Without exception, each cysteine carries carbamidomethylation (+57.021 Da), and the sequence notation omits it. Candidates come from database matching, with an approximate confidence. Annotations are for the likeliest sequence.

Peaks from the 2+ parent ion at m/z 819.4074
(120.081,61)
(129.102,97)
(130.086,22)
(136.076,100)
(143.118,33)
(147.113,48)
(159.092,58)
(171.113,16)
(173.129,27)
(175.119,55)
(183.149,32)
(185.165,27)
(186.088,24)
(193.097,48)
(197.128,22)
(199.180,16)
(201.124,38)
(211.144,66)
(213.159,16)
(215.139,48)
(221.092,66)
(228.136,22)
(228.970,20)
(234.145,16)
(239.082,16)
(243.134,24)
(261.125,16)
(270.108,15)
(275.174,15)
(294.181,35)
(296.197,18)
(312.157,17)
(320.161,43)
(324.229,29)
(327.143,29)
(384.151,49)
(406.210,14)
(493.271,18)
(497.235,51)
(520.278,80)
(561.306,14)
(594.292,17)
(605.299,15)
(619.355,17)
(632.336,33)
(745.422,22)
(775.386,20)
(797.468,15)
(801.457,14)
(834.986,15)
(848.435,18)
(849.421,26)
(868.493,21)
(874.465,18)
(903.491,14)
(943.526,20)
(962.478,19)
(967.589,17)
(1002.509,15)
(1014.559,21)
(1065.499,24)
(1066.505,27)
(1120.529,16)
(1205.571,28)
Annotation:
m/z 147.11: y1+
m/z 294.18: y2+
m/z 520.28: y4+
m/z 962.48: y8+
m/z 1205.57: y10+
m/z 221.09: b2+
m/z 320.16: b3+
m/z 129.10: y1-H2O+
m/z 130.09: y1-NH3+
m/z 193.10: a2+
m/z 312.16: DVP internal
m/z 120.08: imm. F
m/z 136.08: imm. Y
Hits:
1) GYVINELN[Deamidated]DVPEFK [medium]
2) GYVIN[Deamidated]ELNDVPEFK [very low]
These differ only in where the modification sits.

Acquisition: Proteins were proteolysed with trypsin. Fragmentation was carried out by HCD, with Orbitrap Exploris 480 as the instrument.